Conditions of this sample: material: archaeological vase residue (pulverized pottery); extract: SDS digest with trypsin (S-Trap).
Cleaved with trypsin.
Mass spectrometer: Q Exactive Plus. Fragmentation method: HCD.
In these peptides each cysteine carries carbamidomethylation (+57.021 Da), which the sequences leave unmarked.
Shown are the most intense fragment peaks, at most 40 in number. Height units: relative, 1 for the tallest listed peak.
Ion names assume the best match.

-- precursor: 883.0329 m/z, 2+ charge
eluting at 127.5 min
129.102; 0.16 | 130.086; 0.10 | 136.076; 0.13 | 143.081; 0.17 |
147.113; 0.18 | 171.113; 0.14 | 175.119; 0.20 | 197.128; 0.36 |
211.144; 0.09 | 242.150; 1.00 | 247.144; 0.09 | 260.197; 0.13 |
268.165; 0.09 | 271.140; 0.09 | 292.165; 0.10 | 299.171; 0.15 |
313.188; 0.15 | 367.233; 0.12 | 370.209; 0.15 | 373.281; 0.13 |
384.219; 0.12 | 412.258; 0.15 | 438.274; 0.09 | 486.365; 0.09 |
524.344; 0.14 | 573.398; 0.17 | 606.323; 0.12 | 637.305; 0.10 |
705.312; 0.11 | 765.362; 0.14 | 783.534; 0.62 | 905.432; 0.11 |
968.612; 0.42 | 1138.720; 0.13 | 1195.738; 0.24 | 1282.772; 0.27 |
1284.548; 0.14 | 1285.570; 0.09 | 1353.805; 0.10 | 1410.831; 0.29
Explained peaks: 147.113 y1, 260.197 y2, 373.281 y3, 486.365 y4, 573.398 y5, 783.534 y7, 968.612 y9, 1138.720 y11, 1195.738 y12, 1282.772 y13, 1353.805 y14, 1410.831 y15, 143.081 b2, 242.150 b3, 412.258 b5, 129.102 y1-H2O, 130.086 y1-NH3, 171.113 int. AV, 211.144 int. PL, 299.171 int. IGQ, 524.344 int. PLSLL
First choice: AAVLGASGGIGQPLSLLLK (99%)
Mods: none | Share of listed intensity explained: 66% | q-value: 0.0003 | Measured neutral mass: 1764.051 Da